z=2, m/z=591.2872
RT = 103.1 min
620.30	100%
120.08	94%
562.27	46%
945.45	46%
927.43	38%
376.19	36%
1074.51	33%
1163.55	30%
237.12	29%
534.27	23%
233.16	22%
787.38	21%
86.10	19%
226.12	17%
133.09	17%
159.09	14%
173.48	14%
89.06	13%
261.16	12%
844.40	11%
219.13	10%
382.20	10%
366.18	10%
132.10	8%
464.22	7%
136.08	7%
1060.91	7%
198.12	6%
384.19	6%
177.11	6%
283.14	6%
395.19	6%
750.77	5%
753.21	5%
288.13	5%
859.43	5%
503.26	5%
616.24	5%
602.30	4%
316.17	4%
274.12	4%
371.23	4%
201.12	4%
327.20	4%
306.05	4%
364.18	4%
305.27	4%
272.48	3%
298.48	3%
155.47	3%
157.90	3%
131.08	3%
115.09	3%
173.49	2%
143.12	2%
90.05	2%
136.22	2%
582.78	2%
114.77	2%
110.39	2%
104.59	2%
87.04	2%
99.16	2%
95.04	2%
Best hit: FLDWPQGTFA [secure]
Elemental formula: C58H76N12O15; Calculated monoisotopic mass: 1180.5553 Da; Precursor error: +3.8 ppm; Explained intensity: 71%; Bonds covered: 7 of 9; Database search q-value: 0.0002; Measured neutral mass: 1180.560 Da; Order not shown by the fragments: F1-L2, P5-Q6
Fragment matches: imm L/I (86.10); y1 (90.05); imm F (120.08); imm W (159.09); int PQ-CO (198.12); int PQ (226.12); a2 (233.16); y2 (237.12); b2 (261.16); int PQG (283.14); b3 (376.19); int PQGT (384.19); y4 (395.19); a4 (534.27); b4 (562.27); y6-H2O (602.30); y6 (620.30); b6 (787.38); b7 (844.40); b8-H2O (927.43); b8 (945.45); b9-H2O (1074.51)

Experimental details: Origin (species): Homo sapiens. Sample conditions: run type: fraction series; strain: SK-N-MC expressing HLA-A*02:01; material: cells; health: Ewing sarcoma; treatment: untreated; extract: HLA class I peptides (bb7.2 immunoprecipitation); fraction: 4. Digestion: none; peptides measured without protease treatment. What were the spectra measured on? Orbitrap Fusion.